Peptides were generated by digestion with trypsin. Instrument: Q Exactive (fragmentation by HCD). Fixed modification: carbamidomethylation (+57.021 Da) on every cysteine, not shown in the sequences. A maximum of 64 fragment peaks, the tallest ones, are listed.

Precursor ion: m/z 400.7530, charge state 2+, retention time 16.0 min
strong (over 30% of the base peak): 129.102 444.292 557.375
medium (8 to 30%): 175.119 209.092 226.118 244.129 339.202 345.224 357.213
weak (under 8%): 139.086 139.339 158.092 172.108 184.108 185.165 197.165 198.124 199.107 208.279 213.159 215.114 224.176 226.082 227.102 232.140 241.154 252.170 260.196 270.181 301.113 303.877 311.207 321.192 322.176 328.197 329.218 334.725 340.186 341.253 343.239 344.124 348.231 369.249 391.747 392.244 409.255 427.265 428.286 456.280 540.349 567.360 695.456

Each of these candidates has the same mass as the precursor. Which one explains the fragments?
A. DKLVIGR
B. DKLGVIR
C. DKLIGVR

Choice A (DKLVIGR). Tally of matched b and y ions: 9 for A, 6 for B and 6 for C.

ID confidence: firm
Ions assigned:
158.092 → y1-NH3+
175.119 → y1+
185.165 → LV-CO internal
213.159 → LV internal
215.114 → y2-NH3+
226.118 → b2-H2O+
227.102 → b2-NH3+
232.140 → y2+
244.129 → b2+
270.181 → VIG internal
328.197 → y3-NH3+
329.218 → a3+
334.725 → y6-NH3++
339.202 → b3-H2O+
340.186 → b3-NH3+
341.253 → KLV internal
343.239 → y6++
345.224 → y3+
357.213 → b3+
391.747 → precursor-H2O++
392.244 → precursor-NH3++
427.265 → y4-NH3+
428.286 → a4+
444.292 → y4+
456.280 → b4+
540.349 → y5-NH3+
557.375 → y5+